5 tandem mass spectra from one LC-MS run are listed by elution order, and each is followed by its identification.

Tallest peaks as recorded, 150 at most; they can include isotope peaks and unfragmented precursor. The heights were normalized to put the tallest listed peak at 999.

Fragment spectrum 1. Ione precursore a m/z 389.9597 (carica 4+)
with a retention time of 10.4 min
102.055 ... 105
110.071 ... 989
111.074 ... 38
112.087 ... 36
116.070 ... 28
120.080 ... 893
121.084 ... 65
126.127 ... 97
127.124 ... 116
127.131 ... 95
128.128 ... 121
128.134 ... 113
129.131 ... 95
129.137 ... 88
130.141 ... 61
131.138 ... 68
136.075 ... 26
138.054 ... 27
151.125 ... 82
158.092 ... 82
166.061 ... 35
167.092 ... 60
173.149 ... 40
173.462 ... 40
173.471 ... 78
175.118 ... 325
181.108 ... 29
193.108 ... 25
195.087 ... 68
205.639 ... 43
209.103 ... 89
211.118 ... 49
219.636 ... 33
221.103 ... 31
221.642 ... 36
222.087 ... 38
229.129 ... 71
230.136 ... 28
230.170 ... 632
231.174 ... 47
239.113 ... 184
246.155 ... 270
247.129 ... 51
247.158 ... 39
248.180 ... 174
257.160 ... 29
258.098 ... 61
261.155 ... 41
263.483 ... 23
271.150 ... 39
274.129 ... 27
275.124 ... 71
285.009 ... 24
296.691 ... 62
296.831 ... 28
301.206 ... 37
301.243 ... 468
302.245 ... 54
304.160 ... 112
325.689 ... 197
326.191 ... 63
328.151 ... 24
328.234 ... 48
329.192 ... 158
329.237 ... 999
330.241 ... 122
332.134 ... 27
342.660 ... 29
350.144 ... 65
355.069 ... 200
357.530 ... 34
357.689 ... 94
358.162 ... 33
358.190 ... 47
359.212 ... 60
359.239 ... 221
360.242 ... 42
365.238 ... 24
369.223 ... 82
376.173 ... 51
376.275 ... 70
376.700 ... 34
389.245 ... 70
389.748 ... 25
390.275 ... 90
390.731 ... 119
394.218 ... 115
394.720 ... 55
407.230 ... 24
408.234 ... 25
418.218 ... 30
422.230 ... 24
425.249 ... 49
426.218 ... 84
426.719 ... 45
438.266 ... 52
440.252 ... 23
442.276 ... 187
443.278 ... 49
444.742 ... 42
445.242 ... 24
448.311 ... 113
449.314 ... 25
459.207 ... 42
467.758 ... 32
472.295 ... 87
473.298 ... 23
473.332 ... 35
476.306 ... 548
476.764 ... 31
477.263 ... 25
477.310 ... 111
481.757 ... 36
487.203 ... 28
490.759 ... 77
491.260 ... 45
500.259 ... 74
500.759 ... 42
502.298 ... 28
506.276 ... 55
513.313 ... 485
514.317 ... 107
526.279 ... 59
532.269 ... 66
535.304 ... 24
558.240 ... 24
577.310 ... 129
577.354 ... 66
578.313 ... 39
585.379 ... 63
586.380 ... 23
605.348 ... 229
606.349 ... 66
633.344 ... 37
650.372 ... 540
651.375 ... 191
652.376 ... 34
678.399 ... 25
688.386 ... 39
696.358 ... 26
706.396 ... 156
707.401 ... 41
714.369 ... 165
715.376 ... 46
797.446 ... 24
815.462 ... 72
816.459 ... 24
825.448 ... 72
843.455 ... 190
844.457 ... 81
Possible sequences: {"[TMT6plex]-VFETHHAM[Oxidation]IAR": 0.99}
Modified residues: a TMT 6/10/11-plex tag on the N-terminus and oxidation on M8; Chemical formula: C66[13C]4H110N19[15N]O18S; Error: -2.3 ppm; Measured neutral mass: 1555.810 Da
Annotation: y1+ at 175.118; y2+ at 246.155; y3+ at 359.239; y4+ at 506.276; y5+ at 577.310; y6+ at 714.369; y6++ at 357.689; y7++ at 426.218; b1+ at 329.237; b2+ at 476.306; b3+ at 605.348; b4+ at 706.396; b5+ at 843.455; b5++ at 422.230; b6++ at 490.759; b7++ at 526.279; y1-NH3+ at 158.092; y2-NH3+ at 229.129; y4-CH4SO+ at 442.276; y5-CH4SO+ at 513.313; y6-CH4SO+ at 650.372; y6-CH4SO++ at 325.689; y7-CH4SO++ at 394.218; b4-H2O+ at 688.386; b5-H2O+ at 825.448; b6-H2O++ at 481.757; a1+ at 301.243; a2+ at 448.311; a3+ at 577.354; a4+ at 678.399; a5+ at 815.462; int HA-CO at 181.108; int HA at 209.103; int TH-CO at 211.118; int TH-H2O at 221.103; int TH at 239.113; int HH-CO at 247.129; int HH at 275.124; int THH-H2O at 358.162; int THH at 376.173; imm(E) at 102.055; imm(H) at 110.071; imm(R-NH3) at 112.087; imm(F) at 120.080; whole tag at 230.170; tag reporter at 126.127; tag reporter at 127.124; tag reporter at 127.131; tag reporter at 128.128; tag reporter at 128.134; tag reporter at 129.131; tag reporter at 129.137; tag reporter at 130.141; tag reporter at 131.138; imm(H) isotope at 111.074; imm(F) isotope at 121.084; whole tag isotope at 231.174; y2+ isotope at 247.158; a1+ isotope at 302.245; y6-CH4SO++ isotope at 326.191; b1+ isotope at 330.241; y6++ isotope at 358.190; y3+ isotope at 360.242; y7-CH4SO++ isotope at 394.720; y7++ isotope at 426.719; y4-CH4SO+ isotope at 443.278; a2+ isotope at 449.314; b2+ isotope at 477.310; b6++ isotope at 491.260; y5-CH4SO+ isotope at 514.317; y5+ isotope at 578.313; b3+ isotope at 606.349; y6-CH4SO+ isotope at 651.375; y6-CH4SO+ 2nd isotope at 652.376; b4+ isotope at 707.401; y6+ isotope at 715.376; a5+ isotope at 816.459; b5+ isotope at 844.457

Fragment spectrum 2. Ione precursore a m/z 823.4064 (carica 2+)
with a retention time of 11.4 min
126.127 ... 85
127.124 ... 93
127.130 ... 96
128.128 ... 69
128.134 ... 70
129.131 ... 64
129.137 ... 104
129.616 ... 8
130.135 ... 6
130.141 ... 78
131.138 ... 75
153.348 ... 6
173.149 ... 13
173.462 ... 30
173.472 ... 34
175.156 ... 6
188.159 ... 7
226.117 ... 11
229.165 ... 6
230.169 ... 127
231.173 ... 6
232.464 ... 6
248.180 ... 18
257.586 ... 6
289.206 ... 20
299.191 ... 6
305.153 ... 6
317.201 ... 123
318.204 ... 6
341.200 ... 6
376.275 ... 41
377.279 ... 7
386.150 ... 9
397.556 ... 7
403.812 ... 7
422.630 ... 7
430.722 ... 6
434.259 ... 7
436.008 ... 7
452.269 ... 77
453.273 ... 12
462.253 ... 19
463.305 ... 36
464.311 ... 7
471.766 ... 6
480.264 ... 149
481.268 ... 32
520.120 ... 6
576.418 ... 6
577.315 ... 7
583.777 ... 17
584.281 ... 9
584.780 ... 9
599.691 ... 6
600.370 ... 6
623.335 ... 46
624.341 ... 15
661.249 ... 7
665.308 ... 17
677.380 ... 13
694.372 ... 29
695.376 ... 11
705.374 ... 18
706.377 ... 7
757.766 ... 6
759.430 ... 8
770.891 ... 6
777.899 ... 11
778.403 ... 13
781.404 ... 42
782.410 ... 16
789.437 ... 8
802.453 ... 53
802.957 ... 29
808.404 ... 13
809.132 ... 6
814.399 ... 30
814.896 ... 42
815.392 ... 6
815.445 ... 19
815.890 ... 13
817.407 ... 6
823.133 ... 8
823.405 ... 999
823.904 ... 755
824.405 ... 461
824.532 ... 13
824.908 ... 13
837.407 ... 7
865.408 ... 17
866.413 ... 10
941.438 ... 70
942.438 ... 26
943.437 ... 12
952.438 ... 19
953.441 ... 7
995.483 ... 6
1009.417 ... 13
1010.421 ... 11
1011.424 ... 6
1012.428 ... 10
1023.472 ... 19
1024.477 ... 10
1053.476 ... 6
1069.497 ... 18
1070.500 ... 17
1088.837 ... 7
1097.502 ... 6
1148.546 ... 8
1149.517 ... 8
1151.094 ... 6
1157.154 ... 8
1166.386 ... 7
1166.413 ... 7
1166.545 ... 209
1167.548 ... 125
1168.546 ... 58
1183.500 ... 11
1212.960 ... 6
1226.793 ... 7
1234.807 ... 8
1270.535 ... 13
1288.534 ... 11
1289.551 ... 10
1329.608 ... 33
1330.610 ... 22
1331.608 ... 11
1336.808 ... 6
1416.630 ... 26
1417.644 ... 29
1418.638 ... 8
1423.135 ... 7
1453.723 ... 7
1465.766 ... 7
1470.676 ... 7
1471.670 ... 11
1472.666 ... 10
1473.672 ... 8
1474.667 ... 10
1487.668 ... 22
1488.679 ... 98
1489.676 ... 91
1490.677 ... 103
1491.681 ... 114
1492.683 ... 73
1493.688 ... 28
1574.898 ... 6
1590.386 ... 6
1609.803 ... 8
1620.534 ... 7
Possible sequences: {"[TMT6plex]-SYPQC[Carbamidomethyl]SAC[Carbamidomethyl]SK[TMT6plex]": 0.99}
Modified residues: a TMT 6/10/11-plex tag on the N-terminus, carbamidomethylation on C5, carbamidomethylation on C8 and a TMT 6/10/11-plex tag on K10; Chemical formula: C63[13C]8H114N16[15N]2O22S2; Error: -1.4 ppm; Measured neutral mass: 1644.798 Da
Annotation: y1+ at 376.275; y2+ at 463.305; y3+ at 623.335; y4+ at 694.372; y5+ at 781.404; y6+ at 941.438; y7+ at 1069.497; y8+ at 1166.545; y8++ at 583.777; y9+ at 1329.608; y9++ at 665.308; b1+ at 317.201; b2+ at 480.264; b3+ at 577.315; b4+ at 705.374; b5+ at 865.408; b6+ at 952.438; b7+ at 1023.472; b8+ at 1183.500; b9+ at 1270.535; y8-NH3+ at 1149.517; b2-H2O+ at 462.253; a1+ at 289.206; a2+ at 452.269; a4+ at 677.380; a5+ at 837.407; a7+ at 995.483; p-H2O++ at 814.399; p-NH3++ at 814.896; p++ at 823.405; int PQ at 226.117; int PQC[Carbamidomethyl] at 386.150; whole tag at 230.169; tag reporter at 126.127; tag reporter at 127.124; tag reporter at 127.130; tag reporter at 128.128; tag reporter at 128.134; tag reporter at 129.131; tag reporter at 129.137; tag reporter at 130.135; tag reporter at 130.141; tag reporter at 131.138; whole tag isotope at 231.173; b1+ isotope at 318.204; y1+ isotope at 377.279; a2+ isotope at 453.273; y2+ isotope at 464.311; b2+ isotope at 481.268; y8++ isotope at 584.281; y8++ 2nd isotope at 584.780; y3+ isotope at 624.341; y4+ isotope at 695.376; b4+ isotope at 706.377; y5+ isotope at 782.410; p-NH3++ isotope at 815.392; p++ isotope at 823.904; p++ 2nd isotope at 824.405; p++ 3rd isotope at 824.908; b5+ isotope at 866.413; y6+ isotope at 942.438; y6+ 2nd isotope at 943.437; b6+ isotope at 953.441; b7+ isotope at 1024.477; y7+ isotope at 1070.500; y8+ isotope at 1167.548; y8+ 2nd isotope at 1168.546; y9+ isotope at 1330.610; y9+ 2nd isotope at 1331.608

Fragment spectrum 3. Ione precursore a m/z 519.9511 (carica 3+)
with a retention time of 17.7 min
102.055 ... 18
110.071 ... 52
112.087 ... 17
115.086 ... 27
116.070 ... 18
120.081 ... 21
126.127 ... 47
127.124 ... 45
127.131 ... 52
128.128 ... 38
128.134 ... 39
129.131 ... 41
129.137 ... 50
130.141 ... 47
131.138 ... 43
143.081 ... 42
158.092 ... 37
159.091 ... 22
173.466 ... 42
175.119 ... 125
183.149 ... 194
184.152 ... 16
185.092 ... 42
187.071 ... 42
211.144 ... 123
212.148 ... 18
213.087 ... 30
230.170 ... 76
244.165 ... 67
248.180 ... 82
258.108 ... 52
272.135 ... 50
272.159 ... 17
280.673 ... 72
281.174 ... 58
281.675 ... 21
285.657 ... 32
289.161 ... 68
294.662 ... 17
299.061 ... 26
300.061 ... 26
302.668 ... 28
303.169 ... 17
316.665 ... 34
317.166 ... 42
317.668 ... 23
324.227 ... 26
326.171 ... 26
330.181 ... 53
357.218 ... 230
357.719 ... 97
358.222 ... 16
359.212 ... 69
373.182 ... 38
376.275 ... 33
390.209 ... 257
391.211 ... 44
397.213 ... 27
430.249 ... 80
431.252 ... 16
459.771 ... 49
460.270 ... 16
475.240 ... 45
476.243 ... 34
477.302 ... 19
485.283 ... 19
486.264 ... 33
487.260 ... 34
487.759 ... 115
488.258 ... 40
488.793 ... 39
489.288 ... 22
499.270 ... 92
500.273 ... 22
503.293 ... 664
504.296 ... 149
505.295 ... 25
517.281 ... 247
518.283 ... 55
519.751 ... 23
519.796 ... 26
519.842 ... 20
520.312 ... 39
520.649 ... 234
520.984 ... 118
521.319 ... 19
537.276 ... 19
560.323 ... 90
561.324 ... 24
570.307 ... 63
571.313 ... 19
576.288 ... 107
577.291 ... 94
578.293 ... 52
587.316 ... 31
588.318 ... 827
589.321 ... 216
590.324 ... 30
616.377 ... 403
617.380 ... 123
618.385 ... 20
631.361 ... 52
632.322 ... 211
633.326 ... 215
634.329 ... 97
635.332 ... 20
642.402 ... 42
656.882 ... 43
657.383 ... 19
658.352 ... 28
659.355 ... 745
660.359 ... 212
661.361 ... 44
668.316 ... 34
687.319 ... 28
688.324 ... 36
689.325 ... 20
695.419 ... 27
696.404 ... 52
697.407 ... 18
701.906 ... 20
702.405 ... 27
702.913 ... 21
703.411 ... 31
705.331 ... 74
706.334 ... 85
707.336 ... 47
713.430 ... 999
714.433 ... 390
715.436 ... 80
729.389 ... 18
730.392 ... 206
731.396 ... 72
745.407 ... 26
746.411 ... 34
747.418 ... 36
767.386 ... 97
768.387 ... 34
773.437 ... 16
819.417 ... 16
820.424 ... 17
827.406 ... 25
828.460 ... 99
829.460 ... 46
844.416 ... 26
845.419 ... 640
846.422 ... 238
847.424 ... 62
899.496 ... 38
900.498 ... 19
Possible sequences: {"[TMT6plex]-EASAAADPLLTNR": 0.99}
Modified residues: a TMT 6/10/11-plex tag on the N-terminus; Chemical formula: C63[13C]4H113N18[15N]O23; Error: -3.0 ppm; Measured neutral mass: 1556.831 Da
Annotation: y1+ at 175.119; y2+ at 289.161; y3+ at 390.209; y4+ at 503.293; y5+ at 616.377; y6+ at 713.430; y6++ at 357.218; y7+ at 828.460; y8+ at 899.496; b1+ at 359.212; b2+ at 430.249; b3+ at 517.281; b4+ at 588.318; b5+ at 659.355; b6+ at 730.392; b7+ at 845.419; y1-NH3+ at 158.092; y2-NH3+ at 272.135; y3-NH3+ at 373.182; y4-H2O+ at 485.283; y4-NH3+ at 486.264; y6-H2O+ at 695.419; y6-NH3+ at 696.404; b3-H2O+ at 499.270; b4-H2O+ at 570.307; b7-H2O+ at 827.406; a3+ at 489.288; a4+ at 560.323; a5+ at 631.361; int AA-CO at 115.086; int AA at 143.081; int PL-CO at 183.149; int DP-CO at 185.092; int AD at 187.071; int PL at 211.144; int DP at 213.087; int AAD at 258.108; int PLL at 324.227; int DPL at 326.171; imm(E) at 102.055; imm(R-NH3) at 112.087; whole tag at 230.170; tag reporter at 126.127; tag reporter at 127.124; tag reporter at 127.131; tag reporter at 128.128; tag reporter at 128.134; tag reporter at 129.131; tag reporter at 129.137; tag reporter at 130.141; tag reporter at 131.138; int PL-CO isotope at 184.152; int PL isotope at 212.148; y6++ isotope at 357.719; y6++ 2nd isotope at 358.222; y3+ isotope at 391.211; b2+ isotope at 431.252; b3-H2O+ isotope at 500.273; y4+ isotope at 504.296; y4+ 2nd isotope at 505.295; b3+ isotope at 518.283; a4+ isotope at 561.324; b4-H2O+ isotope at 571.313; b4+ isotope at 589.321; b4+ 2nd isotope at 590.324; y5+ isotope at 617.380; y5+ 2nd isotope at 618.385; b5+ isotope at 660.359; b5+ 2nd isotope at 661.361; y6-NH3+ isotope at 697.407; y6+ isotope at 714.433; y6+ 2nd isotope at 715.436; b6+ isotope at 731.396; y7+ isotope at 829.460; b7+ isotope at 846.422; b7+ 2nd isotope at 847.424; y8+ isotope at 900.498

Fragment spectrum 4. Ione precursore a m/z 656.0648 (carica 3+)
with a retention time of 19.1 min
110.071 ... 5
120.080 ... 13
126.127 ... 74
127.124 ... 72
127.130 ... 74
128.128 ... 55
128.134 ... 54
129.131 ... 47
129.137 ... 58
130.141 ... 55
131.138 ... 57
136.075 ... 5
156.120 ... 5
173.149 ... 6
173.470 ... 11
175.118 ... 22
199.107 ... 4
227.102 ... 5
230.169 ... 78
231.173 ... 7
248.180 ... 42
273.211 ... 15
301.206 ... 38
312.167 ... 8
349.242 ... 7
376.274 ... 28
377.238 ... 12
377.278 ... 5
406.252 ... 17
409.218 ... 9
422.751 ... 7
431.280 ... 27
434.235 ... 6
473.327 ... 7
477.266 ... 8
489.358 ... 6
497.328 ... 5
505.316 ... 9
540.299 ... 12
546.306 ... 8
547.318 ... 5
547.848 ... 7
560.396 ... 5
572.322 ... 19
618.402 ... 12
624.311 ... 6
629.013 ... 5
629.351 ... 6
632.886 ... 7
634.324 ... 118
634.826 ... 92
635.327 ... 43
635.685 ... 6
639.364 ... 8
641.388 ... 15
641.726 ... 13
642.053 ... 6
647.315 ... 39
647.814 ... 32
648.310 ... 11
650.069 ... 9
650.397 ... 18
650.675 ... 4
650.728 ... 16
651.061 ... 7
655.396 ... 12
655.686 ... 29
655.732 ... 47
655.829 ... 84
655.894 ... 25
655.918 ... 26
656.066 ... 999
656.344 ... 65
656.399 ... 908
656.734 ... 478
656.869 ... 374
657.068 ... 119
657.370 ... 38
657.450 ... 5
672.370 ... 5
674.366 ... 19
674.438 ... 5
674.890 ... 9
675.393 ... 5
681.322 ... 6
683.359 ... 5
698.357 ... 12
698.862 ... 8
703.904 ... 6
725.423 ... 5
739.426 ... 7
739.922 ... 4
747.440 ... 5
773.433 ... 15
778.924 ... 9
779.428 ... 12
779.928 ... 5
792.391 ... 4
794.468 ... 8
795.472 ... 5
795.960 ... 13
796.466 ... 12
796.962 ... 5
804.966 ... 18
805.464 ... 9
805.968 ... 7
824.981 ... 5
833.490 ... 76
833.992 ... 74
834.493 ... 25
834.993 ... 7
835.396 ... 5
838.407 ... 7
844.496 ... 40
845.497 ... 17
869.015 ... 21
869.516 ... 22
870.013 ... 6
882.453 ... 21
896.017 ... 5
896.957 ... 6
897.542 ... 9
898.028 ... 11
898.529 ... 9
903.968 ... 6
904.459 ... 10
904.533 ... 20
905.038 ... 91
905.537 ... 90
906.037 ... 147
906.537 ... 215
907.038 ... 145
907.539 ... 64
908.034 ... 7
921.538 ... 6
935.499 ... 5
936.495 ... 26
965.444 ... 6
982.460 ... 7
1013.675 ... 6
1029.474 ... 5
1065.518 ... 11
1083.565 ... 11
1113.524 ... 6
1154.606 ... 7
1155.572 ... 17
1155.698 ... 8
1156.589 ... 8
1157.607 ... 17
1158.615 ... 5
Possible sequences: {"[TMT6plex]-APVGTRPTLPEIEK[TMT6plex]": 0.90}
Modified residues: a TMT 6/10/11-plex tag on the N-terminus and a TMT 6/10/11-plex tag on K14; Chemical formula: C83[13C]8H154N20[15N]2O25; Error: +3.1 ppm; Measured neutral mass: 1965.173 Da
Annotation: y1+ at 376.274; y2+ at 505.316; y3+ at 618.402; y4+ at 747.440; y5+ at 844.496; y5++ at 422.751; y13++ at 833.490; b1+ at 301.206; b3+ at 497.328; b6++ at 406.252; b11++ at 674.890; b13++ at 795.960; y13-NH3++ at 824.981; b6-NH3+ at 794.468; a1+ at 273.211; p+++ at 656.066; whole tag at 230.169; tag reporter at 126.127; tag reporter at 127.124; tag reporter at 127.130; tag reporter at 128.128; tag reporter at 128.134; tag reporter at 129.131; tag reporter at 129.137; tag reporter at 130.141; tag reporter at 131.138; whole tag isotope at 231.173; y1+ isotope at 377.278; p+++ isotope at 656.399; p+++ 2nd isotope at 656.734; p+++ 3rd isotope at 657.068; b11++ isotope at 675.393; b6-NH3+ isotope at 795.472; b13++ isotope at 796.466; b13++ 2nd isotope at 796.962; y13++ isotope at 833.992; y13++ 2nd isotope at 834.493; y13++ 3rd isotope at 834.993; y5+ isotope at 845.497

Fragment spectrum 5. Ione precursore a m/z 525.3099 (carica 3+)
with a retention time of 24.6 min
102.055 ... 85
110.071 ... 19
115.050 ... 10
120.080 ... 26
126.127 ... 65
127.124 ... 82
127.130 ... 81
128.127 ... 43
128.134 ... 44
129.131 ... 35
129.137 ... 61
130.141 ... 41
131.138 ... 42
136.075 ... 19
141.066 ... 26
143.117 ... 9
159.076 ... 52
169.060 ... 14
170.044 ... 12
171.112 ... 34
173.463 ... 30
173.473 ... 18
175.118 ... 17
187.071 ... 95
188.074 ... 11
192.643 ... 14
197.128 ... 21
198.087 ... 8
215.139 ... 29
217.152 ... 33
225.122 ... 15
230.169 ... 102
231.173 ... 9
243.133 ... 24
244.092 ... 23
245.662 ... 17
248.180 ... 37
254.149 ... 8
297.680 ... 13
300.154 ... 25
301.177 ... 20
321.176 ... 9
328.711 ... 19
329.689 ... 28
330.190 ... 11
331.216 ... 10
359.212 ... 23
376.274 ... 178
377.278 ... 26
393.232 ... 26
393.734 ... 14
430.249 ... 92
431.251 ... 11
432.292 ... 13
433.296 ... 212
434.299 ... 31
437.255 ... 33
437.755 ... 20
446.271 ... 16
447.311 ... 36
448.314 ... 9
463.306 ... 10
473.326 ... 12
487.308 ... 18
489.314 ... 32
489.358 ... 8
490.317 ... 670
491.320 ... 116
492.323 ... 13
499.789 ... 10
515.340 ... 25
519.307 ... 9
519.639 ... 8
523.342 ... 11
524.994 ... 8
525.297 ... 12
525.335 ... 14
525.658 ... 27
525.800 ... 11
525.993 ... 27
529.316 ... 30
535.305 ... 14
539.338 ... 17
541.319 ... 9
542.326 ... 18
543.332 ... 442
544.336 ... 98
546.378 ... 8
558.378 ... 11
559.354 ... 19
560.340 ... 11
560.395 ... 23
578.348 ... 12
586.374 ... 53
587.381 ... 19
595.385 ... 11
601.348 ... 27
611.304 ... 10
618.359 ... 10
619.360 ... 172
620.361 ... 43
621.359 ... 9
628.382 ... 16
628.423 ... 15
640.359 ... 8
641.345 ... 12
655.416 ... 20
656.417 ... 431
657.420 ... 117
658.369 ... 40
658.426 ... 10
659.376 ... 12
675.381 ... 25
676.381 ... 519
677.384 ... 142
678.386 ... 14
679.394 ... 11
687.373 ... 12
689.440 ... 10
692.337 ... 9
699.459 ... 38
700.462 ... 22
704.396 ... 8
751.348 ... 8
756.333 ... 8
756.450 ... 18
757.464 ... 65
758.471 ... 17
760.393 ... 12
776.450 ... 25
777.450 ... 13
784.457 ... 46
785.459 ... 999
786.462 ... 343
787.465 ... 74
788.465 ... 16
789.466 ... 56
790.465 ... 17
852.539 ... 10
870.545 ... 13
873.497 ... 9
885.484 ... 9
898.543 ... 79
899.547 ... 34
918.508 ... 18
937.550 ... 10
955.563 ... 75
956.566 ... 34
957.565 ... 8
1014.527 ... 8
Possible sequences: {"[TMT6plex]-EALIEIGEGGK[TMT6plex]": 0.99}
Modified residues: a TMT 6/10/11-plex tag on the N-terminus and a TMT 6/10/11-plex tag on K11; Chemical formula: C64[13C]8H122N14[15N]2O22; Error: -3.2 ppm; Measured neutral mass: 1572.908 Da
Annotation: y1+ at 376.274; y2+ at 433.296; y2++ at 217.152; y3+ at 490.317; y3++ at 245.662; y4+ at 619.360; y5+ at 676.381; y6+ at 789.466; y7+ at 918.508; b1+ at 359.212; b2+ at 430.249; b3+ at 543.332; b4+ at 656.417; b5+ at 785.459; b6+ at 898.543; b7+ at 955.563; y4-H2O+ at 601.348; y4-H2O++ at 301.177; y5-H2O+ at 658.369; y5-H2O++ at 329.689; b7-H2O+ at 937.550; a1+ at 331.216; a3+ at 515.340; a4+ at 628.423; a5+ at 757.464; a6+ at 870.545; p-H2O+++ at 519.307; p++ at 787.465; int GG at 115.050; int IG-CO at 143.117; int GE-CO at 159.076; int GE-H2O at 169.060; int IG at 171.112; int GE at 187.071; int IE-CO at 215.139; int IE-H2O at 225.122; int IE at 243.133; int GEG at 244.092; int EIG at 300.154; imm(E) at 102.055; whole tag at 230.169; tag reporter at 126.127; tag reporter at 127.124; tag reporter at 127.130; tag reporter at 128.127; tag reporter at 128.134; tag reporter at 129.131; tag reporter at 129.137; tag reporter at 130.141; tag reporter at 131.138; int GE isotope at 188.074; whole tag isotope at 231.173; y5-H2O++ isotope at 330.190; y1+ isotope at 377.278; b2+ isotope at 431.251; y2+ isotope at 434.299; y3+ isotope at 491.320; y3+ 2nd isotope at 492.323; p-H2O+++ isotope at 519.639; b3+ isotope at 544.336; y4+ isotope at 620.361; y4+ 2nd isotope at 621.359; b4+ isotope at 657.420; b4+ 2nd isotope at 658.426; y5-H2O+ isotope at 659.376; y5+ isotope at 677.384; y5+ 2nd isotope at 678.386; y5+ 3rd isotope at 679.394; a5+ isotope at 758.471; b5+ isotope at 786.462; y6+ isotope at 790.465; b6+ isotope at 899.547; b7+ isotope at 956.566; b7+ 2nd isotope at 957.565

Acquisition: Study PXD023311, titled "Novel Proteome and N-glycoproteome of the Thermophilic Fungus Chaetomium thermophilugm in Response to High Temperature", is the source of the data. The sample under study is from Thermochaetoides thermophila. The sample: strain: CGMCC 3.17990; material: mycelium; medium: CCM medium; time: 3 days growth; temperature: 30, 50 and 55 °C mixed in one TMT set; fraction: 9. The digest was prepared with trypsin. These are HCD spectra acquired on Q Exactive Plus.